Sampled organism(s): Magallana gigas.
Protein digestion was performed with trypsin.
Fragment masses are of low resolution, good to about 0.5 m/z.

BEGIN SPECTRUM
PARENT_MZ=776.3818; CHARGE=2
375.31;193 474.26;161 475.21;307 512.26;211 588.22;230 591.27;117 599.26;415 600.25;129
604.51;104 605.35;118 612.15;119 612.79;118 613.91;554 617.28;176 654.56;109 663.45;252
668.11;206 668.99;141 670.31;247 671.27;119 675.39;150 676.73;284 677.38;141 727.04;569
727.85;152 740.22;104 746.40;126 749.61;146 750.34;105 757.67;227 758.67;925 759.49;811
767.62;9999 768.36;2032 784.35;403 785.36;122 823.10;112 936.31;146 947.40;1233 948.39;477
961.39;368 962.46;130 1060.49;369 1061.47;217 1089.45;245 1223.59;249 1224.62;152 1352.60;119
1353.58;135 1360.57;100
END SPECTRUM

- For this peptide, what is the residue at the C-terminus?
  That is arginine (R).

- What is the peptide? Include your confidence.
  QAEYIYNASHSIR - confident

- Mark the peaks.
  475.21 -> b4-NH3; 512.26 -> y4; 588.22 -> b5-NH3; 599.26 -> y5; 600.25 -> y5 isotope; 670.31 -> y6; 671.27 -> y6 isotope; 676.73 -> y11++; 767.62 -> precursor-H2O++; 768.36 -> b6; 784.35 -> y7; 785.36 -> y7 isotope; 947.40 -> y8; 948.39 -> y8 isotope; 1060.49 -> y9; 1061.47 -> y9 isotope; 1223.59 -> y10; 1224.62 -> y10 isotope

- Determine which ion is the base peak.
  The peak at m/z 767.62 is the ion precursor-H2O++, which here means the whole peptide after loss of water.

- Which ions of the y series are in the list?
  y4, y5, y6, y7, y8, y9, y10 and y11.

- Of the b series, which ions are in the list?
  b6.